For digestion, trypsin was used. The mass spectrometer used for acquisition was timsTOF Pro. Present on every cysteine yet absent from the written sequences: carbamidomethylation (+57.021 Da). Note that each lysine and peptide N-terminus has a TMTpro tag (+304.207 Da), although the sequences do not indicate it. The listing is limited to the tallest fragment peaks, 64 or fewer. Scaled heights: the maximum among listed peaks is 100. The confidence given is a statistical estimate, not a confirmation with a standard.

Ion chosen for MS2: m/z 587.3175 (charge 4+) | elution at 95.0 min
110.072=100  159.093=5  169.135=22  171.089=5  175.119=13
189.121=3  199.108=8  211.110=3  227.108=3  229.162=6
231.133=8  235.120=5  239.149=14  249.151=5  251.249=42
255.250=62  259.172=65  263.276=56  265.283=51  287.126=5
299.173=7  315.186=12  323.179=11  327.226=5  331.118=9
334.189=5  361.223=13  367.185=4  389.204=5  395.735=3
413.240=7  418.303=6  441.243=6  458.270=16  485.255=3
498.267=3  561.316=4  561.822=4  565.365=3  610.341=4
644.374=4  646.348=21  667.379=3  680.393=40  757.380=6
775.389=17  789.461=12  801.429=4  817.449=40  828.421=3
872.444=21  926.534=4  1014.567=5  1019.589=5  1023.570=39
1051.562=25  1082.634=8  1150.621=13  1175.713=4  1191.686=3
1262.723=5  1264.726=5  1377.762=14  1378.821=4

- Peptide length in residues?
  Residue count: 18.

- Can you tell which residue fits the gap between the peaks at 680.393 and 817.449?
  Spacing 137.056 -> histidine (H), residue mass 137.059.

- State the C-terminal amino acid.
  It is arginine (R).

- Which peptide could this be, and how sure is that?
  1. LFDHPHVLNPPESTPVSR: very strong

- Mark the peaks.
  {"110.072": "imm(H)", "175.119": "y_1", "334.189": "int PHV", "361.223": "y_3", "418.303": "b_1", "441.243": "y_4-NH3", "458.270": "y_4", "485.255": "y_9²⁺", "561.316": "int PHVLN", "565.365": "b_2", "646.348": "y_6", "680.393": "b_3", "757.380": "y_7-H2O", "775.389": "y_7", "789.461": "a_4", "817.449": "b_4", "872.444": "y_8", "1023.570": "a_6", "1051.562": "b_6", "1150.621": "b_7", "1377.762": "b_9"}